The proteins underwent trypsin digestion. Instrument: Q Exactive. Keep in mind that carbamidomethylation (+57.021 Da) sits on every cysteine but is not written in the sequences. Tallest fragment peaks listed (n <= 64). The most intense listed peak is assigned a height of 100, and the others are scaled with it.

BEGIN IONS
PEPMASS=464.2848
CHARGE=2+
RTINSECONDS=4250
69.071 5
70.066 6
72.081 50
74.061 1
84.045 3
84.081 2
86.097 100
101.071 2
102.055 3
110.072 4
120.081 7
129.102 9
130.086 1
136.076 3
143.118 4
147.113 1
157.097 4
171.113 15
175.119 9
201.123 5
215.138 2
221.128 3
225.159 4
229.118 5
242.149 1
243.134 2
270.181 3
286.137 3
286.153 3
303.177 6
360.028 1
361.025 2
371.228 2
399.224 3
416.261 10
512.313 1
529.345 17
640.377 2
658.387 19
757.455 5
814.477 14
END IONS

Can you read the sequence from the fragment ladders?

Precursor m/z 464.2848 at 2+ works out to 926.555 Da neutral mass.

y ladder, read from the C-terminal end, beginning with water plus a proton (19.018):
y1 175.119: +156.101 = R
y2 303.177: +128.058 = Q
y3 416.261: +113.084 = L/I
y4 529.345: +113.084 = L/I
y5 658.387: +129.042 = E
y6 757.455: +99.068 = V
y7 814.477: +57.022 = G
Remaining mass between the last y ion and MH+: 113.09 = L/I

Series: b; read from: N-terminus; start: a proton (1.007):
b2 171.113: +170.106 = a gap that may be A + V, or G + L/I (this step gives no order)
b3 270.181: +99.068 = V
b4 399.224: +129.043 = E
b5 512.313: +113.089 = L/I
From the final b ion to the whole peptide (MH+ minus water): 397.24 = an unassigned stretch

The match is IGVELLQR (calculated mass 926.555 Da). Caveat: nothing in these steps tells L from I.

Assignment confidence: very high
Peak assignments: 72.081 V immonium, 84.045 E-H2O immonium, 86.097 L/I immonium, 101.071 Q immonium, 102.055 E immonium, 129.102 int(GV-CO), 143.118 a2, 157.097 int(GV), 171.113 b2, 175.119 y1, 201.123 int(VE-CO), 215.138 int(EL-CO), 229.118 int(VE), 242.149 int(LQ), 243.134 int(EL), 270.181 b3, 286.153 y2-NH3, 303.177 y2, 371.228 a4, 399.224 b4, 416.261 y3, 512.313 b5, 529.345 y4, 640.377 y5-H2O, 658.387 y5, 757.455 y6, 814.477 y7